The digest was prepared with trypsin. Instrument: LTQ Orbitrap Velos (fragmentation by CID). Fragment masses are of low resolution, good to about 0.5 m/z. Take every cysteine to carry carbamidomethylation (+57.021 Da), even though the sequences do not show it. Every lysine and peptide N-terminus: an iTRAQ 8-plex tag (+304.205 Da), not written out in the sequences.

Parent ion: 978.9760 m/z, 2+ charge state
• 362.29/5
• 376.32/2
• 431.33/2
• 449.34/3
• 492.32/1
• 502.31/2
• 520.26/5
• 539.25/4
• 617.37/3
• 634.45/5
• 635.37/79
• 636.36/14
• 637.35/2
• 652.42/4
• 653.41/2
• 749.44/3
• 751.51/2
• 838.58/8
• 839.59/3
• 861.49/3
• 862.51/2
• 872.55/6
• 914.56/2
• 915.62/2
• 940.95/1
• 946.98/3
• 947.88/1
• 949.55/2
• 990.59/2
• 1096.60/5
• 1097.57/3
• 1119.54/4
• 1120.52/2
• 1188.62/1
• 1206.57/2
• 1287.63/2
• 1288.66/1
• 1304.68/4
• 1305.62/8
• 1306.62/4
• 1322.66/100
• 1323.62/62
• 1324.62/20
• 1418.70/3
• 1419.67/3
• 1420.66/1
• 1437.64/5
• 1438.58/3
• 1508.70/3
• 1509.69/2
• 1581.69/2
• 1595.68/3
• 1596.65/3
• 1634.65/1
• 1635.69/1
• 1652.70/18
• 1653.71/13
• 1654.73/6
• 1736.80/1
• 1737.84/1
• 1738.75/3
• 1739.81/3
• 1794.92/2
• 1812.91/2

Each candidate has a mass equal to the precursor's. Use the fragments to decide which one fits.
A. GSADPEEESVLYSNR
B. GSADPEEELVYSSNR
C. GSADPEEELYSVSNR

Chosen: A (GSADPEEESVLYSNR). Matched b and y ions per candidate: 21 for A, 15 for B and 15 for C.

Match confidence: very strong, 99%
Fragment annotation: 1322.66 [y11]; 635.37 [b4]; 1323.62 [y11 M+1]; 636.36 [b4 M+1]; 838.58 [y7]; 362.29 [b1]; 1096.60 [y9]; 520.26 [b3]; 634.45 [y5-H2O]; 1437.64 [y12]; 652.42 [y5]; 539.25 [y4]; 1304.68 [y11-H2O]; 1119.54 [b8]; 449.34 [b2]; 861.49 [b6]; 1418.70 [b11]; 617.37 [b4-H2O]; 1097.57 [y9 M+1]; 839.59 [y7 M+1]; 1508.70 [y13]; 1595.68 [y14]; 1438.58 [y12 M+1]; 1596.65 [y14 M+1]; 1287.63 [b10-H2O]; 431.33 [b2-H2O]; 949.55 [y8-H2O]; 1120.52 [b8 M+1]; 502.31 [b3-H2O]; 990.59 [b7]; 862.51 [b6 M+1]; 1509.69 [y13 M+1]; 751.51 [y6]; 376.32 [y3]; 653.41 [y5 M+1]; 1206.57 [b9]; 492.32 [a3]; 1188.62 [b9-H2O]